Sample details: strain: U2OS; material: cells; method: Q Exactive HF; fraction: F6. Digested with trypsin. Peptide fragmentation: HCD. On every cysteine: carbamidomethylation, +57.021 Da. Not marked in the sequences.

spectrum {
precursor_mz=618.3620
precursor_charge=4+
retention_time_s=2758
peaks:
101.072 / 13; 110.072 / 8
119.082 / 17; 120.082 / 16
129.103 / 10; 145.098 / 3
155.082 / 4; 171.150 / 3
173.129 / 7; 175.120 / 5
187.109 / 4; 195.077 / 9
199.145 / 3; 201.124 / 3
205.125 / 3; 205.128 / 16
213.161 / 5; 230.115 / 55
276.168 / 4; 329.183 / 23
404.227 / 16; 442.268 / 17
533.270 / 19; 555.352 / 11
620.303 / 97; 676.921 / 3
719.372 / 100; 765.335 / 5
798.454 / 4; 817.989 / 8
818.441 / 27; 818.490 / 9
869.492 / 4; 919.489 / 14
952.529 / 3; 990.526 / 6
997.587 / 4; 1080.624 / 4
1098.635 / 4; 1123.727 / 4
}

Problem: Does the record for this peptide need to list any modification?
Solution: No modifications to list.

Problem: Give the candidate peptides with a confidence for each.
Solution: TQVLIKPKPVTFQATVVSEQTR - 0.99

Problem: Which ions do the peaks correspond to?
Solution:
| m/z | ion |
|---|---|
| 175.120 | y1 |
| 276.168 | y2 |
| 404.227 | y3 |
| 533.270 | y4 |
| 620.303 | y5 |
| 719.372 | y6 |
| 818.441 | y7 |
| 919.489 | y8 |
| 990.526 | y9 |
| 230.115 | b2 |
| 329.183 | b3 |
| 442.268 | b4 |
| 555.352 | b5 |
| 676.921 | b12^2 |
| 817.989 | b15-18^2 |
| 171.150 | internal VV-28 |
| 173.129 | internal VT-28 |
| 187.109 | internal VS |
| 199.145 | internal VV |
| 201.124 | internal VT |
| 213.161 | internal VL |
| 101.072 | imm(Q) |
| 120.082 | imm(F) |
| 818.490 | b15-18^2 isotope |

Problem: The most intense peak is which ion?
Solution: Peak at m/z 719.372, assigned y6: the last 6 residues (VSEQTR), charge 1+.